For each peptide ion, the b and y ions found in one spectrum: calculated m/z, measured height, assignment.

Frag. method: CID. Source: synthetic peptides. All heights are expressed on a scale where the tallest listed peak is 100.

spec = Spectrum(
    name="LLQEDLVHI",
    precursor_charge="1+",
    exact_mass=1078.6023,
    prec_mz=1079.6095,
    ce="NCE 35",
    moz=np.array([355.234, 368.229, 481.313, 484.277, 596.340, 599.304, 712.388, 725.383, 811.456, 853.441, 948.515, 966.525]),
    y=np.array([3, 3, 6, 1, 5, 8, 18, 3, 30, 4, 100, 19]),
    assignment=["b3+", "y3+", "y4+", "b4+", "y5+", "b5+", "b6+", "y6+", "b7+", "y7+", "b8+", "y8+"]
)

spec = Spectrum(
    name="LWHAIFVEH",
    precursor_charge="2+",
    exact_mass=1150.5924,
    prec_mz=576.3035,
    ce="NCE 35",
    moz=np.array([285.119, 300.171, 384.188, 426.722, 437.230, 508.267, 519.761, 531.256, 621.351, 644.340, 715.377, 768.419, 852.436, 867.488, 996.530]),
    y=np.array([3, 6, 4, 100, 19, 9, 25, 15, 9, 17, 30, 5, 35, 6, 12]),
    assignment=["y2+", "b2+", "y3+", "y7++", "b3+", "b4+", "y8++", "y4+", "b5+", "y5+", "y6+", "b6+", "y7+", "b7+", "b8+"]
)

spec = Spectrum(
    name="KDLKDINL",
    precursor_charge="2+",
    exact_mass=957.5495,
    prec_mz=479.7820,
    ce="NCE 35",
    moz=np.array([244.129, 246.145, 357.213, 358.221, 359.229, 414.235, 485.308, 600.335, 602.351, 713.419, 715.435, 827.462, 830.462]),
    y=np.array([14, 24, 34, 7, 14, 34, 7, 17, 14, 41, 38, 10, 100]),
    assignment=["b2+", "y2+", "b3+", "y6++", "y3+", "b7++", "b4+", "b5+", "y5+", "b6+", "y6+", "b7+", "y7+"]
)

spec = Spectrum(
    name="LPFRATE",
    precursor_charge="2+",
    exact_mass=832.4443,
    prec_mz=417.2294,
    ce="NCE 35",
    moz=np.array([148.060, 211.144, 249.108, 312.161, 343.703, 360.687, 476.246, 585.351, 623.315, 686.398, 720.367]),
    y=np.array([3, 5, 1, 2, 5, 100, 3, 2, 23, 7, 17]),
    assignment=["y1+", "b2+", "y2+", "y5++", "b6++", "y6++", "y4+", "b5+", "y5+", "b6+", "y6+"]
)

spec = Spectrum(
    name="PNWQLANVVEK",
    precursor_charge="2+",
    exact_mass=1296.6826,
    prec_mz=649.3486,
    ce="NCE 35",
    moz=np.array([212.103, 276.155, 375.224, 398.182, 474.292, 526.241, 543.801, 588.335, 600.822, 639.325, 659.372, 710.362, 772.456, 824.405, 900.515, 923.473, 1022.542, 1086.594, 1151.584, 1200.637]),
    y=np.array([31, 12, 21, 28, 11, 34, 5, 41, 4, 31, 85, 15, 100, 8, 64, 19, 11, 100, 12, 14]),
    assignment=["b2+", "y2+", "y3+", "b3+", "y4+", "b4+", "y9++", "y5+", "y10++", "b5+", "y6+", "b6+", "y7+", "b7+", "y8+", "b8+", "b9+", "y9+", "b10+", "y10+"]
)

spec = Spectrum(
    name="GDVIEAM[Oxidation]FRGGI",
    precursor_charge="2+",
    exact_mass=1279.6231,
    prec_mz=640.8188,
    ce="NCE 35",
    moz=np.array([246.145, 272.124, 384.197, 385.208, 402.246, 448.718, 505.260, 514.251, 518.250, 546.761, 549.314, 554.795, 575.271, 585.288, 612.308, 696.350, 732.323, 767.387, 879.392, 896.429, 1009.514, 1035.493, 1092.514, 1149.536]),
    y=np.array([12, 27, 1, 24, 26, 2, 43, 28, 19, 7, 57, 24, 75, 22, 4, 37, 32, 69, 20, 100, 18, 64, 6, 6]),
    assignment=["y3+", "b3+", "y7++", "b4+", "y4+", "y8++", "y9++", "b5+", "b9++", "b10++", "y5+", "y10++", "b11++", "b6+", "y11++", "y6+", "b7+", "y7+", "b8+", "y8+", "y9+", "b9+", "b10+", "b11+"]
)

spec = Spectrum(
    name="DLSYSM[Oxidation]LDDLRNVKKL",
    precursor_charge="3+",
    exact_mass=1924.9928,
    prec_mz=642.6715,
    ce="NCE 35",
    moz=np.array([229.118, 316.150, 435.798, 493.311, 550.825, 607.367, 680.884, 724.401, 805.932, 849.448, 897.956]),
    y=np.array([4, 2, 5, 3, 2, 3, 4, 22, 28, 100, 1]),
    assignment=["b2+", "b3+", "y7++", "y8++", "y9++", "y10++", "y11++", "y12++", "y13++", "y14++", "b15++"]
)

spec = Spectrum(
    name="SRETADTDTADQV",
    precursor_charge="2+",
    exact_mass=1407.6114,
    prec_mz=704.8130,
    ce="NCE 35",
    moz=np.array([244.140, 246.145, 330.651, 361.172, 373.183, 432.209, 438.688, 474.231, 489.212, 524.731, 533.257, 545.268, 582.244, 646.273, 648.284, 660.295, 661.297, 749.331, 761.342, 864.358, 876.369, 977.417, 1036.443, 1048.454, 1163.481]),
    y=np.array([1, 8, 1, 8, 2, 6, 1, 2, 8, 10, 9, 16, 28, 100, 29, 40, 21, 8, 13, 7, 17, 23, 2, 44, 22]),
    assignment=["b2+", "y2+", "b6++", "y3+", "b3+", "y4+", "b8++", "b4+", "b9++", "b10++", "y5+", "b5+", "b11++", "b12++", "y6+", "b6+", "y12++", "y7+", "b7+", "y8+", "b8+", "b9+", "y10+", "b10+", "b11+"]
)

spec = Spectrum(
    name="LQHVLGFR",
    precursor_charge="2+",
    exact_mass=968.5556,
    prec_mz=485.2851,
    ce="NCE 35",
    moz=np.array([175.119, 242.150, 322.187, 364.714, 379.209, 428.743, 478.277, 492.293, 591.361, 648.383, 728.420, 795.451]),
    y=np.array([3, 13, 2, 100, 27, 6, 12, 25, 30, 1, 61, 3]),
    assignment=["y1+", "b2+", "y2+", "y6++", "y3+", "y7++", "b4+", "y4+", "y5+", "b6+", "y6+", "b7+"]
)

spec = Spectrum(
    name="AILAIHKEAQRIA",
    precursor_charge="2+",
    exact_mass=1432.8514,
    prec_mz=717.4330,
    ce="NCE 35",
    moz=np.array([298.213, 359.240, 369.250, 374.247, 408.240, 438.769, 474.287, 476.770, 482.334, 487.299, 533.312, 558.336, 568.830, 616.367, 619.393, 625.372, 672.909, 681.914, 687.378, 747.488, 815.473, 876.530, 947.567, 952.532, 1065.616, 1075.626, 1136.653, 1249.738]),
    y=np.array([18, 7, 29, 1, 2, 2, 2, 24, 11, 11, 12, 34, 29, 49, 30, 31, 96, 35, 83, 17, 65, 11, 8, 100, 24, 7, 11, 6]),
    assignment=["b3+", "y3+", "b4+", "b7++", "y7++", "b8++", "b9++", "y8++", "b5+", "y4+", "y9++", "y5+", "y10++", "b11++", "b6+", "y11++", "b12++", "y12++", "y6+", "b7+", "y7+", "b8+", "b9+", "y8+", "y9+", "b10+", "y10+", "y11+"]
)

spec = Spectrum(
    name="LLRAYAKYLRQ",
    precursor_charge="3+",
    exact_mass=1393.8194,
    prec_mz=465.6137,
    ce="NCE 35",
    moz=np.array([147.076, 227.175, 290.166, 303.178, 344.711, 354.214, 383.277, 389.732, 408.758, 416.262, 454.314, 490.290, 506.782, 546.832, 579.325, 584.833, 617.377, 624.882, 641.375, 688.414, 707.420, 778.457, 816.509]),
    y=np.array([3, 2, 15, 11, 1, 10, 5, 12, 13, 49, 16, 29, 2, 7, 100, 8, 18, 25, 12, 69, 8, 2, 17]),
    assignment=["y1+", "b2+", "y4++", "y2+", "b6++", "y5++", "b3+", "y6++", "b7++", "y3+", "b4+", "b8++", "y8++", "b9++", "y4+", "y9++", "b5+", "b10++", "y10++", "b6+", "y5+", "y6+", "b7+"]
)

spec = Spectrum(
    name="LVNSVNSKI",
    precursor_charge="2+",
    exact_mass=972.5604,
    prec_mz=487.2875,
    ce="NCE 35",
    moz=np.array([213.160, 260.197, 327.203, 347.229, 381.211, 414.235, 421.740, 430.745, 461.272, 513.303, 560.340, 627.346, 647.372, 714.378, 761.415, 842.473, 860.484]),
    y=np.array([31, 8, 14, 7, 7, 8, 27, 20, 18, 8, 7, 4, 18, 5, 100, 19, 4]),
    assignment=["b2+", "y2+", "b3+", "y3+", "y7++", "b4+", "b8++", "y8++", "y4+", "b5+", "y5+", "b6+", "y6+", "b7+", "y7+", "b8+", "y8+"]
)

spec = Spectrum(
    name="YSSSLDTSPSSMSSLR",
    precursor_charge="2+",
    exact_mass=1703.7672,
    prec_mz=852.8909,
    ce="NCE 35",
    moz=np.array([288.203, 375.235, 462.267, 476.232, 538.251, 593.308, 653.278, 680.340, 727.843, 754.325, 767.372, 771.359, 841.357, 864.424, 951.456, 1025.442, 1052.504, 1112.474, 1167.531, 1243.515, 1280.615, 1330.547, 1367.647, 1454.679, 1530.663]),
    y=np.array([1, 5, 7, 1, 5, 9, 10, 9, 5, 8, 4, 4, 16, 100, 37, 2, 24, 2, 39, 3, 6, 2, 3, 1, 1]),
    assignment=["y2+", "y3+", "y4+", "y9++", "b5+", "y5+", "b6+", "y6+", "y14++", "b7+", "y7+", "y15++", "b8+", "y8+", "y9+", "b10+", "y10+", "b11+", "y11+", "b12+", "y12+", "b13+", "y13+", "y14+", "b15+"]
)